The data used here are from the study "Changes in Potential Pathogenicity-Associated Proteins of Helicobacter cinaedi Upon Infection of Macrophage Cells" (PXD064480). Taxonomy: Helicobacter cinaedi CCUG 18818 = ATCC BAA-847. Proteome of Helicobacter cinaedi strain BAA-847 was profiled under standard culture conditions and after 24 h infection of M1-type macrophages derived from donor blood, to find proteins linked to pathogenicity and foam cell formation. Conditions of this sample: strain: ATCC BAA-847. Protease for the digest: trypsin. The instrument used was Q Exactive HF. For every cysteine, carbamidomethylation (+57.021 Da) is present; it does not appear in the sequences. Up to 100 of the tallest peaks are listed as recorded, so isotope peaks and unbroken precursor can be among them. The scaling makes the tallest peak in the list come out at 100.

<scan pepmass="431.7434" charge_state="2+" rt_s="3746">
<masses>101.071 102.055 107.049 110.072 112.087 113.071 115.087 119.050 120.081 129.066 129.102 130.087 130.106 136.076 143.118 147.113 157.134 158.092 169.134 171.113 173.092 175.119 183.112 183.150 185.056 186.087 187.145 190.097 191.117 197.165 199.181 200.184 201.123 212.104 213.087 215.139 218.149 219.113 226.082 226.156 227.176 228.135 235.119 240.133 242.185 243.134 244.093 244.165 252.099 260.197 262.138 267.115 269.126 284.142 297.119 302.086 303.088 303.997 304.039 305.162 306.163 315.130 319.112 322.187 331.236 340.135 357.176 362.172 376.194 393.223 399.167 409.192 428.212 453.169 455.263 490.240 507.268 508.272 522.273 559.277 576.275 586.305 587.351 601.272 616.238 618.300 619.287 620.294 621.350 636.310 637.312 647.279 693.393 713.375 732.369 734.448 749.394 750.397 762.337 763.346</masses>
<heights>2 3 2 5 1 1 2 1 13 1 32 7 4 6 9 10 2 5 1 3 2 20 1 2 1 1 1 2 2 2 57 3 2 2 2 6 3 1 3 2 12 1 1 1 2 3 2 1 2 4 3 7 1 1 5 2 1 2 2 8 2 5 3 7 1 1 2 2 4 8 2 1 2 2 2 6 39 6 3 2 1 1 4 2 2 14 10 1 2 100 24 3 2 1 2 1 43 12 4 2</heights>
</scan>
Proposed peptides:
#1 LLENAFR - 0.99
Molecular formula: C39H63N11O11; Calculated monoisotopic mass: 861.4709 Da; Precursor mass error: +1.6 ppm; Matched intensity: 70%; Bonds covered: 6 of 6; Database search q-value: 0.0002; Organism: Helicobacter cinaedi; Neutral mass: 861.472 Da; Order taken from the database: none
Marked peaks: 636.310: y5; 199.181: a2; 749.394: y6; 507.268: y4; 637.312: y5 M+1; 175.119: y1; 618.300: y5-H2O; 120.081: immonium F; 750.397: y6 M+1; 227.176: b2; 619.287: y5-NH3; 393.223: y3; 305.162: y2-NH3; 322.187: y2; 215.139: internal LE-CO; 508.272: y4 M+1; 490.240: y4-NH3; 158.092: y1-NH3; 315.130: internal ENA; 297.119: internal ENA-H2O; 376.194: y3-NH3; 243.134: internal LE; 200.184: a2 M+1; 226.082: internal EN-H2O; 102.055: immonium E; 244.093: internal EN; 732.369: y6-NH3; 428.212: internal LENA; 357.176: internal LEN; 191.117: internal AF-CO; 306.163: y2-NH3 M+1; 620.294: y5-NH3 M+1; 112.087: immonium R-NH3; 219.113: internal AF; 186.087: internal NA